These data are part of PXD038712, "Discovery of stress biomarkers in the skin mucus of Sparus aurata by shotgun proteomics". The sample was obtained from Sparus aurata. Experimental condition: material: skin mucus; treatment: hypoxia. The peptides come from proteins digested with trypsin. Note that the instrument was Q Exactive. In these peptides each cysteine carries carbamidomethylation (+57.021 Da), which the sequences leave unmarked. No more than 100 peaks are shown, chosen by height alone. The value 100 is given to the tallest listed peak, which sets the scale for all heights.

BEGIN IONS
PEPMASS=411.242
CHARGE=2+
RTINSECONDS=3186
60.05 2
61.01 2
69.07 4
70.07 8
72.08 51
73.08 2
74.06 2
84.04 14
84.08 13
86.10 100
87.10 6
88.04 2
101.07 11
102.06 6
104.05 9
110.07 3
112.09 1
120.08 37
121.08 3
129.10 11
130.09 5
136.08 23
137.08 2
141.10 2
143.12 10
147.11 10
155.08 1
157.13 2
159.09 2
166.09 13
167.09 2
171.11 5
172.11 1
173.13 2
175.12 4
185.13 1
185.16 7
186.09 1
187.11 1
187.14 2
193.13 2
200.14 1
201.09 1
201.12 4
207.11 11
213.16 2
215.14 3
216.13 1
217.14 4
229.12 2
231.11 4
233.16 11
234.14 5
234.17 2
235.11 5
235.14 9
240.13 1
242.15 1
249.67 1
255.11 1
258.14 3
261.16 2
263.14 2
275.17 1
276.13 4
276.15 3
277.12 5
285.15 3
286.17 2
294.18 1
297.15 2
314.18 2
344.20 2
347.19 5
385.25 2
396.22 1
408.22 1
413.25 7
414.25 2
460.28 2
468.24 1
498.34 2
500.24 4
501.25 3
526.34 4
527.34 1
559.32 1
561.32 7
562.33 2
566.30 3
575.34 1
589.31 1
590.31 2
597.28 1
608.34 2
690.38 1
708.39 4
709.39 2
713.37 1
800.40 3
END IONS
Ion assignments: 147.11 y1 | 276.15 y2 | 347.19 y3 | 460.28 y4 | 561.32 y5 | 708.39 y6 | 261.16 b2 | 129.10 y1-H2O | 130.09 y1-NH3 | 258.14 y2-H2O | 690.38 y6-H2O | 344.20 b3-H2O | 233.16 a2 | 286.17 TLA internal | 74.06 imm T | 84.04 imm E-H2O | 84.08 imm K-NH3 | 86.10 imm L/I | 102.06 imm E | 120.08 imm F | 87.10 imm L/I iso1 | 121.08 imm F iso1 | 234.17 a2 iso1 | 562.33 y5 iso1 | 709.39 y6 iso1
Best match: IFTLAEK
Probability correct: 0.99
Modified residues: none | Chemical formula: C39H64N8O11 | Share of listed intensity explained: 46% | Protein match: Tyrosine--tRNA ligase (YARS1, A0A671U9R7) | Position in protein: 223-229 | Protein's organism: Sparus aurata | Residues the ladder does not order: none
Probably co-isolated: VAYVSFGPHAGK (3+), giving 171.11 b2 | 275.17 y3 | 566.30 y6 | 713.37 y7 | 800.40 y8